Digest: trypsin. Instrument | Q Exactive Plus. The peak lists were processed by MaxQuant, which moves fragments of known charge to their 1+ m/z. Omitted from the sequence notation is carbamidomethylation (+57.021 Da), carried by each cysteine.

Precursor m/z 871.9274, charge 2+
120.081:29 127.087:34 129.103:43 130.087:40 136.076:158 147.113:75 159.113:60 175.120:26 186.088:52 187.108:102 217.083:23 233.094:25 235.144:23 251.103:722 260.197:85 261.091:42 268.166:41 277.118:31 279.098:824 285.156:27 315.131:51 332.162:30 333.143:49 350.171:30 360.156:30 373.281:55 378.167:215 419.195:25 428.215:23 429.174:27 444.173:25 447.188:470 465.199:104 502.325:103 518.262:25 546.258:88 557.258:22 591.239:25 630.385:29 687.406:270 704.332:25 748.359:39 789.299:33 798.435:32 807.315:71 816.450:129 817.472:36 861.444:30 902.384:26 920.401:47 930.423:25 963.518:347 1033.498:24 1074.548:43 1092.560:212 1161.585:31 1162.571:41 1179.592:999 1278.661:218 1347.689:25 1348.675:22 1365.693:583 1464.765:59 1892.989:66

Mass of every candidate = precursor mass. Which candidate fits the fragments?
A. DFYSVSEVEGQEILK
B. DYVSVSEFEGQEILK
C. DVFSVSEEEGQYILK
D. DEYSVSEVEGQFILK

(B)

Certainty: 99%
Marked peaks: 147.113 y1+, 260.197 y2+, 373.281 y3+, 502.325 y4+, 630.385 y5+, 687.406 y6+, 816.450 y7+, 963.518 y8+, 1092.560 y9+, 1179.592 y10+, 1278.661 y11+, 1365.693 y12+, 1464.765 y13+, 279.098 b2+, 378.167 b3+, 465.199 b4+, 129.103 y1-H2O+, 130.087 y1-NH3+, 798.435 y7-H2O+, 1074.548 y9-H2O+, 1161.585 y10-H2O+, 1162.571 y10-NH3+, 1347.689 y12-H2O+, 1348.675 y12-NH3+, 261.091 b2-H2O+, 360.156 b3-H2O+, 447.188 b4-H2O+, 546.258 b5-H2O+, 251.103 a2+, 350.171 a3+, 159.113 VS-CO internal, 186.088 GQ internal, 187.108 VS internal, 217.083 SE internal, 277.118 EF internal, 315.131 EGQ internal, 428.215 GQEI internal, 444.173 EGQE internal, 120.081 imm F, 136.076 imm Y